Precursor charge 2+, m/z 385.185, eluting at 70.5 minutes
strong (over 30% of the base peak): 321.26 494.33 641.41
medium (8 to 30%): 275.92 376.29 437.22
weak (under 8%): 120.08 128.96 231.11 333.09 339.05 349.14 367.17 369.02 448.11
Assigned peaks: 120.08 imm F; 128.96 b2; 275.92 b3; 321.26 y5 2+; 333.09 b4; 376.29 p-H2O 2+; 437.22 y3; 448.11 b5; 494.33 y4; 641.41 y5
Shortlist:
* GAFGDFR (confidence 98%)
Mods: none; Formula: C35H48N10O10; Calculated mass: 768.3555 Da; Bond coverage: 4 of 6; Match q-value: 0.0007; Protein match: Spider silk-constituting element SpiCE-NMa1 (SpiCE-NMa1, A0A8X6WFD3); Location: 65-71; Taxon: Trichonephila clavipes; Order not shown by the fragments: G1-A2, F6-R7

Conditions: The origin of the sample is Trichonephila clavipes. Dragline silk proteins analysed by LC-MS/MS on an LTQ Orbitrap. Sample details: material: dragline silk. Proteins were subjected to digestion with trypsin. Mass spectrometer: LTQ Orbitrap. The fragment scans are low resolution (about ±0.5 m/z).